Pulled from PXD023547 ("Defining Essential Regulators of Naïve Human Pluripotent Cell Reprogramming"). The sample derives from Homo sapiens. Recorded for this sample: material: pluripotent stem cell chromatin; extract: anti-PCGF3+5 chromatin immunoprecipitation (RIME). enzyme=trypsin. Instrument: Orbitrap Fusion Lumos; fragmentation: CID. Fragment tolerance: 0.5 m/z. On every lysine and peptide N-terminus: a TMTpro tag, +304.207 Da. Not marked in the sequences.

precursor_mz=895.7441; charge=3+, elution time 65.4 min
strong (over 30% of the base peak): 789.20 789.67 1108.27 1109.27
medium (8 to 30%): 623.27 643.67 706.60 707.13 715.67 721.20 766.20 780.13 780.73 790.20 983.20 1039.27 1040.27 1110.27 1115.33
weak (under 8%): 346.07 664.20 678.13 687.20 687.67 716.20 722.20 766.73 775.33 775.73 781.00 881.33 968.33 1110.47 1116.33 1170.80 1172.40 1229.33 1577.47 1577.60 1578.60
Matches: {"GGGFGGGSSFGGGSGFS(-18.01)GGGFGGGGFGGGR": 0.30, "GGGFGGGSSFGGGS(-18.01)GFSGGGFGGGGFGGGR": 0.05, "anything else": 0.65}
The fragments leave the site open.
Labelled peaks, taking the likeliest candidate: y4 (346.07) | b4 (623.27) | b13^2+ (643.67) | y8 (664.20) | b14^2+ (687.20) | b15-H2O^2+ (706.60) | b15^2+ (715.67) | y9 (721.20) | y9 13C (722.20) | a7 (766.20) | b16-H2O^2+ (780.13) | b16^2+ (789.67) | b8 (881.33) | b9 (968.33) | b21^2+ (983.20) | y13 (1039.27) | y14 (1108.27) | y14 13C (1109.27) | b10 (1115.33) | b10 13C (1116.33) | b11 (1172.40) | b12 (1229.33) | b16 (1577.47)